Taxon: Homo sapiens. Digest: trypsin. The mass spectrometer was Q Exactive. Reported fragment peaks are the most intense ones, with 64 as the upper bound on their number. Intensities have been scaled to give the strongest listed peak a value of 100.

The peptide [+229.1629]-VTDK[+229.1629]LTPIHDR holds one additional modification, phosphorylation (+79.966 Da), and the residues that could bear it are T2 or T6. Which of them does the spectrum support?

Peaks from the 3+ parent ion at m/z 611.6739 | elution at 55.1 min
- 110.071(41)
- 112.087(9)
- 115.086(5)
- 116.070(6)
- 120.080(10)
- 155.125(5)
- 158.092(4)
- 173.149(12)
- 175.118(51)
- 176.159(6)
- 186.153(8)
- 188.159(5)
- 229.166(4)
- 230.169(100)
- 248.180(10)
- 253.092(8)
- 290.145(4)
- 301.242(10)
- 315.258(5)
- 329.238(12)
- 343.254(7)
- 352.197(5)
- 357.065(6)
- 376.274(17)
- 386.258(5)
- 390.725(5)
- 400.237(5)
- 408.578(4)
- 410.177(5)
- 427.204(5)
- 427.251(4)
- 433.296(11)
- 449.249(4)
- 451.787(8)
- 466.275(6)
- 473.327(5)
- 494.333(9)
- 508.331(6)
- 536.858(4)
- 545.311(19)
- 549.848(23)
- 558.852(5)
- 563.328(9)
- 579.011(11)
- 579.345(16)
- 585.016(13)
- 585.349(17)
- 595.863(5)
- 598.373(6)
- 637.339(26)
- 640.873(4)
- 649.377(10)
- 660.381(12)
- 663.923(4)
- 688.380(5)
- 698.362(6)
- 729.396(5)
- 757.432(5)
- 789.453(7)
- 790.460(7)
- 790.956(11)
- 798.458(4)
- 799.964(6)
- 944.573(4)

Agreement with b4(2+) at 451.787, b5(2+) at 508.331 and b3 at 545.311 is found for T6 but not for T2. The modification resides on T6; written in full, [+229.1629]-VTDK[+229.1629]LT[+79.9663]PIHDR.

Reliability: very high, 99%
What each peak is: 230.17 whole tag | 175.12 y1 | 110.07 imm. H | 637.34 y5 | 549.85 b6-H3PO4(2+) | 545.31 b3 | 579.35 precursor-H3PO4(3+) isotope | 329.24 b1 | 579.01 precursor-H3PO4(3+) | 301.24 a1 | 112.09 imm. R-NH3 | 451.79 b4(2+) | 508.33 b5(2+) | 598.37 b7-H3PO4(2+) | 410.18 y3-NH3 | 427.20 y3 | 595.86 y8-H3PO4(2+) | 290.15 y2 | 158.09 y1-NH3